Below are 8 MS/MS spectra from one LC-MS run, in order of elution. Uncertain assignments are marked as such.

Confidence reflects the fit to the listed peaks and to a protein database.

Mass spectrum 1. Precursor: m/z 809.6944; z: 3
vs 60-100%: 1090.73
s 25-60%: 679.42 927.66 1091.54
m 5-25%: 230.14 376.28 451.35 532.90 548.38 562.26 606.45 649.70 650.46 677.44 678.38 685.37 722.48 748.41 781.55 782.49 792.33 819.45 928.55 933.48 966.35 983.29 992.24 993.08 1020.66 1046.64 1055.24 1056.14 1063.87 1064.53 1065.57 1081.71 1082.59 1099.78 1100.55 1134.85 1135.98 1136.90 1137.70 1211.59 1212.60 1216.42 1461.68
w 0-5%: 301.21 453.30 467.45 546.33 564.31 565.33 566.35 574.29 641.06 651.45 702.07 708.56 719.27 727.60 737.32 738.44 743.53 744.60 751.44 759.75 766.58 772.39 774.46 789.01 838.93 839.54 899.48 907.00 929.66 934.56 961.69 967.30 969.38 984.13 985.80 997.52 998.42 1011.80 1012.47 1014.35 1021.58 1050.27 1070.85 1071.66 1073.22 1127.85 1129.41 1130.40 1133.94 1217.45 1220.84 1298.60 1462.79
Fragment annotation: 230.14 y2 +PN, 301.21 y3 +A, 574.29 y6 +EGS, 737.32 y7 +Y, 966.35 y9 +DN, 1129.41 y10 +Y, 1216.42 y11 +S, 376.28 b1 +[TMTpro]-A, 562.26 b2 +W, 748.41 b3 +W, 819.45 b4 +A, 933.48 b5 +N, 1064.53 b6 +M, 532.90 b6++, 1211.59 b7 +F, 606.45 b7++, 1298.60 b8 +S, 1461.68 b9 +Y, 927.66 b12++ +DNY, 992.24 b13++ +E, 1020.66 b14++ +G, 1063.87 b15++ +S, 1099.78 b16++ +A, 719.27 y7-H2O, 722.48 b9-H2O++, 1055.24 b15-H2O++, 1090.73 b16-H2O++, 934.56 b5 isotope, 967.30 y9 isotope, 1065.57 b6 isotope, 1130.40 y10 isotope, 1212.60 b7 isotope, 1217.45 y11 isotope, 1462.79 b9 isotope
Peptide candidates:
* [TMTpro]-AWWANMFSYDNYEGSAPN	very likely

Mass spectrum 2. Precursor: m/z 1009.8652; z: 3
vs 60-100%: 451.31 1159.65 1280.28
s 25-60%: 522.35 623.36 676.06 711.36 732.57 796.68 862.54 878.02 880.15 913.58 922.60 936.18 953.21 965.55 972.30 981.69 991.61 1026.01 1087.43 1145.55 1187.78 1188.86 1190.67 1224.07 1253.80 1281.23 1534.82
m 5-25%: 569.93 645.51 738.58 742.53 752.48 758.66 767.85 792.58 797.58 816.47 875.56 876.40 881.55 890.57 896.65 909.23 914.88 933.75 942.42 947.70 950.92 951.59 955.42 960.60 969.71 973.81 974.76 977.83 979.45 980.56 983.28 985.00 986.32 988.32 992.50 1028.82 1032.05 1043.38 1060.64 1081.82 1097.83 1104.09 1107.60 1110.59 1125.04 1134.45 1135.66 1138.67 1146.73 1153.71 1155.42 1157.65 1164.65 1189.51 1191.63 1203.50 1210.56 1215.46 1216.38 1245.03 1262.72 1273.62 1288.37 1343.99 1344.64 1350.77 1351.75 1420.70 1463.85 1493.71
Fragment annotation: 451.31 y1 +K[TMTpro], 522.35 y2 +A, 623.36 y3 +T, 752.48 y4 +E, 1145.55 y7 +MN[Deamidated]F, 1273.62 y8 +Q, 1493.71 y10 +GY, 1135.66 y17++, 1107.60 b8, 1164.65 b9 +G, 1350.77 b10 +W, 1463.85 b11 +L, 732.57 b11++, 1534.82 b12 +A, 767.85 b12++, 796.68 b13++ +G, 878.02 b14++ +Y, 1138.67 b18++, 1253.80 b20++ +ET, 960.60 b7-H2O, 1280.28 b21-H2O++, 1146.73 y7 isotope, 1351.75 b10 isotope
Peptide candidates:
* [TMTpro]-GALVLGYEGWLAGYQMN[Deamidated]FETAK[TMTpro]	very likely
* [TMTpro]-GALVLGYEGWLAGYQ[Deamidated]MNFETAK[TMTpro]	long shot
Too few site-determining ions to place the modification firmly.

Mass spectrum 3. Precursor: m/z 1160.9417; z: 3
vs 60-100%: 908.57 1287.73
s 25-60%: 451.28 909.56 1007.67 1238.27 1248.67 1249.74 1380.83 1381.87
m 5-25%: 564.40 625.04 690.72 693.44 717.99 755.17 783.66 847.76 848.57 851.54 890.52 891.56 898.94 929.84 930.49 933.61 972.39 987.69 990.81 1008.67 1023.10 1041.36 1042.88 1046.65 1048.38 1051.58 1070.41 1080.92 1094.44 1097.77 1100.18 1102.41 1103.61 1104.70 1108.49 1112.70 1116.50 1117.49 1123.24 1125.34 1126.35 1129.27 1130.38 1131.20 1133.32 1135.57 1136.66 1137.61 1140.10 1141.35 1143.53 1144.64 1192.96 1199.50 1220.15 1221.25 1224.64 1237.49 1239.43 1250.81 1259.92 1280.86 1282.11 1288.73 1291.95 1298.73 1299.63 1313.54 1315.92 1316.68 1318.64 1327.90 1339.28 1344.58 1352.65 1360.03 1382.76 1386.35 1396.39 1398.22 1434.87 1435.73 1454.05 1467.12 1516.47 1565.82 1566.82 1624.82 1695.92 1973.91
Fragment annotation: 451.28 y1 +K[TMTpro], 564.40 y2 +L, 693.44 y3 +E, 851.54 y5 +SA, 908.57 y6 +G, 1007.67 y7 +V, 1380.83 y10 +PLY, 755.17 y11++ +Q, 1135.57 b7, 1248.67 b8 +I, 1434.87 b9 +W, 1565.82 b10 +M, 783.66 b10++, 1315.92 b19++, 890.52 y6-H2O, 909.56 y6 isotope, 1008.67 y7 isotope, 1381.87 y10 isotope, 1566.82 b10 isotope
Peptide candidates:
* [TMTpro]-PMPLQTYIWMEYDQPLYVGSAELK[TMTpro]	near certain

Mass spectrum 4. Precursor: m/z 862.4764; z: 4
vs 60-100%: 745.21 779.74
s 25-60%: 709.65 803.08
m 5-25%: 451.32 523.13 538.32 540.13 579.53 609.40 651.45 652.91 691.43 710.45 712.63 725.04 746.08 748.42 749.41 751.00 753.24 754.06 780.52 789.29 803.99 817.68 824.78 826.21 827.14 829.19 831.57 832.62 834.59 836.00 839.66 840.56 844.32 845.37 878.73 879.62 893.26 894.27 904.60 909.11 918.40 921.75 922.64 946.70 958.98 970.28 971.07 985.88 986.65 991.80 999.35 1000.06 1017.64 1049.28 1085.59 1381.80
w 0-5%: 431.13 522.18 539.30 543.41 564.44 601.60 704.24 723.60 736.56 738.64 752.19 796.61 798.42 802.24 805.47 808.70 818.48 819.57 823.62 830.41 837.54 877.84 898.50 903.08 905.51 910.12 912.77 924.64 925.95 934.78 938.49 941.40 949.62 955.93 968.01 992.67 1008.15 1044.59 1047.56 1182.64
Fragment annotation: 451.32 y1 +K[TMTpro], 538.32 y2 +S, 609.40 y3 +A, 844.32 y13++, 893.26 y14++ +P, 921.75 y15++ +G, 1000.06 y17++ +GV, 651.45 b8++, 803.08 b11++ +FGV, 831.57 b12++ +G, 539.30 y2 isotope
Peptide candidates:
* [TMTpro]-EDYLDVYVFGVGPLVNQVNINALASK[TMTpro] as its M+1 isotope	likely

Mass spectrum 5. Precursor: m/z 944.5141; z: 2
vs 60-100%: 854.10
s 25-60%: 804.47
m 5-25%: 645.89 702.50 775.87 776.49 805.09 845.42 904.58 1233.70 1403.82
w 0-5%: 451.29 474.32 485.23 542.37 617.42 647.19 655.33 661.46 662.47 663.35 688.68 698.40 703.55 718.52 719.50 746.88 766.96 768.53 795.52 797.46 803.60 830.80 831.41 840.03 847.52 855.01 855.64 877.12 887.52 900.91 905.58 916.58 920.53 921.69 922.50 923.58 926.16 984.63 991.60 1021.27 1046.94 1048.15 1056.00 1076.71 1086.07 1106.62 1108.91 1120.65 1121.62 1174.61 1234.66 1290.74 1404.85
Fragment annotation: 485.23 y4, 768.53 y7 +LGI, 904.58 b5, 1120.65 b7 +SE, 1233.70 b8 +L, 1403.82 b10 +GI, 905.58 b5 isotope, 1121.62 b7 isotope, 1234.66 b8 isotope, 1404.85 b10 isotope
Peptide candidates:
* [TMTpro]-VVQC[Carbamidomethyl]ISELGIFGVY	very likely

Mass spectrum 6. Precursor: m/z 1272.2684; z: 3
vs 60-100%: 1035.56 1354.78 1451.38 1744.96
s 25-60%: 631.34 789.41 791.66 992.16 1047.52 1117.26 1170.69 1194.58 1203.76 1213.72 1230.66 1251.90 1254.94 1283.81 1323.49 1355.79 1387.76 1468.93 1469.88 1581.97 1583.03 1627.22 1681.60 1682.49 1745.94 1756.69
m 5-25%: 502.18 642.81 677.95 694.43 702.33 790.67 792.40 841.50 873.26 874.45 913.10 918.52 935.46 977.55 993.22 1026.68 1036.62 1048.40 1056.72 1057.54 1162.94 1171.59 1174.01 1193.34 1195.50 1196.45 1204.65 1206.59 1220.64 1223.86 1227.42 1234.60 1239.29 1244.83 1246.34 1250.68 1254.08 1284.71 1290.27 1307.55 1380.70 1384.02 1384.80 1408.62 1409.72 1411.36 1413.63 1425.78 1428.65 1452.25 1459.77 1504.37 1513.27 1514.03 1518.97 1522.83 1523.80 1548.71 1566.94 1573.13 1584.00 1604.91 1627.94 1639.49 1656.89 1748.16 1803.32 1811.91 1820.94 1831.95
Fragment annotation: 502.18 y4, 631.34 y5 +E, 702.33 y6 +A, 789.41 y7 +S, 918.52 y8 +E, 1047.52 y9 +E, 1194.58 y10 +M[Oxidation], 1307.55 y11 +L, 1408.62 y12 +T, 1522.83 y13 +N, 992.16 y17++, 1035.56 y18++ +S, 1117.26 y19++ +Y, 1230.66 y21++ +NL, 694.43 b3 +[TMTpro]-EFI, 841.50 b4 +F, 1057.54 b6 +SE, 1170.69 b7 +L, 1283.81 b8 +L, 1354.78 b9 +A, 1468.93 b10 +N, 1581.97 b11 +L, 791.66 b11++, 1744.96 b12 +Y, 1831.95 b13 +S, 1203.76 b18++, 1254.08 b19++ +T, 1513.27 b23++, 1656.89 b26++ +SAE, 1756.69 b28++ +QA, 1504.37 b23-H2O++, 1048.40 y9 isotope, 1171.59 b7 isotope, 1195.50 y10 isotope, 1284.71 b8 isotope, 1355.79 b9 isotope, 1409.72 y12 isotope, 1469.88 b10 isotope, 1523.80 y13 isotope, 1583.03 b11 isotope, 1745.94 b12 isotope
Peptide candidates:
* [TMTpro]-EFIFSELLANLYSC[Carbamidomethyl]GDQNTLM[Oxidation]EESAEQAQR as its M+1 isotope	very likely

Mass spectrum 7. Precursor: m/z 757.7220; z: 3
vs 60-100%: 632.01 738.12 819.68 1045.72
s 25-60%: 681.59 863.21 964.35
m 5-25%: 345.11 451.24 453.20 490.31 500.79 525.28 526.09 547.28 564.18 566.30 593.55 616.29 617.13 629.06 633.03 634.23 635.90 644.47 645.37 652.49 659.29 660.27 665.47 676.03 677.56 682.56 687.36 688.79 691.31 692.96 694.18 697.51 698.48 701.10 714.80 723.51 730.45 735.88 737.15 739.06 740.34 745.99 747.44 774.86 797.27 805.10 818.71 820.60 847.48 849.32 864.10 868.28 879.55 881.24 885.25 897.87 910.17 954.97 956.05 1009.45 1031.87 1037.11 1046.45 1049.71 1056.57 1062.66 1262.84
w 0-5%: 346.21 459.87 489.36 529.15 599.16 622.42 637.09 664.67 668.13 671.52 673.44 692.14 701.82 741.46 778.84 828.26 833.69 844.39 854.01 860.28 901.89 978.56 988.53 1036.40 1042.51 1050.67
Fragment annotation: 345.11 y2 +YY, 547.28 y4 +SD, 634.23 y5 +S, 797.27 y6 +Y, 1009.45 y8 +VL, 622.42 b3 +[TMTpro]-AFV, 879.55 b5 +EQ, 978.56 b6 +V, 1049.71 b7 +A, 525.28 b7++, 632.01 b9++ +NV, 681.59 b10++ +V, 738.12 b11++ +L, 819.68 b12++ +Y, 863.21 b13++ +S, 964.35 b15++ +SD, 1045.72 b16++ +Y, 529.15 y4-H2O, 616.29 y5-H2O, 1050.67 b7 isotope
Peptide candidates:
* [TMTpro]-AFVEQVANVVLYSSDYY	very likely

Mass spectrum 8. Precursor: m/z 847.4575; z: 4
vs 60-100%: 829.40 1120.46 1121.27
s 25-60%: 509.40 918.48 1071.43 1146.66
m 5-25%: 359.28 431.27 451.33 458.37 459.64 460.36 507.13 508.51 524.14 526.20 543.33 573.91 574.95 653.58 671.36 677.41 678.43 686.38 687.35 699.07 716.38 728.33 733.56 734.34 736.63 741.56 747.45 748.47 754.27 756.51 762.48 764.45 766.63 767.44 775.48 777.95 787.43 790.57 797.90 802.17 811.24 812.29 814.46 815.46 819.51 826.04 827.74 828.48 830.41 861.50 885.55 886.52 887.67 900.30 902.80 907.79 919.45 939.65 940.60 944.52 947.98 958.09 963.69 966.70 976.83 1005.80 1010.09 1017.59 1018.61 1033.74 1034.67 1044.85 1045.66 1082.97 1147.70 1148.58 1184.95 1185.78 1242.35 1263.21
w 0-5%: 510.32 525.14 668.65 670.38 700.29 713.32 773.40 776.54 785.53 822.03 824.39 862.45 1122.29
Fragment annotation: 359.28 y3 +ALR, 458.37 y4 +V, 686.38 y6 +DI, 814.46 y7 +Q, 885.55 y8 +A, 1120.46 y21++, 677.41 b3 +[TMTpro]-AWD, 790.57 b4 +L, 861.50 b5 +A, 918.48 b6 +G, 1017.59 b7 +V, 509.40 b7++, 1146.66 b8 +E, 678.43 b3 isotope, 862.45 b5 isotope, 886.52 y8 isotope, 919.45 b6 isotope, 1018.61 b7 isotope, 1147.70 b8 isotope
Peptide candidates:
* [TMTpro]-AWDLAGVEPDITVPMSEALSIAQDIVALR as its M+2 isotope	near certain

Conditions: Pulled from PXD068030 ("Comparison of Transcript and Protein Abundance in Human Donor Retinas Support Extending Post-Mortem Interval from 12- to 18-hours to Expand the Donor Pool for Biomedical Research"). Origin (species): Homo sapiens. Sample details: material: retina (macular punch inferior to fovea); mixed in multiplex: post-mortem interval 12 h and 18 h, 7 donors; fraction: high pH fraction 32% acetonitrile. Digest: trypsin. Fragmentation: CID; instrument: Orbitrap Eclipse. Expect fragment mass errors of up to 0.5 m/z.